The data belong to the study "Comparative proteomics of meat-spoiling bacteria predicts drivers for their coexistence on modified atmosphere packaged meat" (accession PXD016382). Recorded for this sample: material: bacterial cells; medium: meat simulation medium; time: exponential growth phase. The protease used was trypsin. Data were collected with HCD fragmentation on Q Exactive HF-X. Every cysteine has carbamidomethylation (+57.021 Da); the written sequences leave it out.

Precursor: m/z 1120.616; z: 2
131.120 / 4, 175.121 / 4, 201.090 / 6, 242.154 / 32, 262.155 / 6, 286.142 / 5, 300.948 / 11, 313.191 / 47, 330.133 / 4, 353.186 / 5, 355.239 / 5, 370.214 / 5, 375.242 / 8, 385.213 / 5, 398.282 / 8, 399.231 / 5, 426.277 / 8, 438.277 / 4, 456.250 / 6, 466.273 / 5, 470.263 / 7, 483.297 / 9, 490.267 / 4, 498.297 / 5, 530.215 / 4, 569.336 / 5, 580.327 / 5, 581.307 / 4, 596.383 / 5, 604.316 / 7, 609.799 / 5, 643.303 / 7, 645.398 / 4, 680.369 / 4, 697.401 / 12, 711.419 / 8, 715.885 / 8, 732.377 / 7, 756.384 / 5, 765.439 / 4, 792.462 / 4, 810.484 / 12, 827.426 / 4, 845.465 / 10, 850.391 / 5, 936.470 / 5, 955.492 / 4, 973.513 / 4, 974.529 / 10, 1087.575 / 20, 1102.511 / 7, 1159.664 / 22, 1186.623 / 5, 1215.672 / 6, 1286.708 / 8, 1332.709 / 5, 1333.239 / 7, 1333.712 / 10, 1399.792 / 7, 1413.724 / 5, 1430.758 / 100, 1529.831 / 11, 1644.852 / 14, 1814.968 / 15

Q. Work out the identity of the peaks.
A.
m/z 175.121: y1
m/z 242.154: b2
m/z 262.155: y2
m/z 286.142: internal GLD
m/z 313.191: b3
m/z 355.239: internal AIGL
m/z 370.214: internal QLQ
m/z 375.242: y3
m/z 385.213: internal GLDV
m/z 398.282: a4
m/z 399.231: internal IGLD
m/z 426.277: b4
m/z 466.273: b5-NH3
m/z 483.297: b5
m/z 490.267: y4
m/z 596.383: b6
m/z 604.316: y5
m/z 711.419: b7
m/z 715.885: y12(2+)
m/z 732.377: y6
m/z 792.462: b8-H2O
m/z 810.484: b8
m/z 845.465: y7
m/z 955.492: y8-H2O
m/z 973.513: y8
m/z 1087.575: y9
m/z 1186.623: y10
m/z 1333.712: y11
m/z 1413.724: y12-NH3
m/z 1430.758: y12
m/z 1529.831: y13
m/z 1644.852: y14
m/z 1814.968: y16

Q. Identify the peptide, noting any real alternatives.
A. LQAIGLDVPFVNQLQNDLSR
Match probability: 0.90

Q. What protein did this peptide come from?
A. Energizing coupling factor of ABC influx transporter (ATP-binding protein) (ecfA, A0A1D2KUQ9, Brochothrix thermosphacta), residues 236 to 255.

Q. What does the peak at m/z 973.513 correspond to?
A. The ion at m/z 973.513 is y8, corresponding to the last 8 residues (QLQNDLSR), charge 1+.

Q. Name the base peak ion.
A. The peak at m/z 1430.758 belongs to y12, i.e. the last 12 residues (PFVNQLQNDLSR), charge 1+.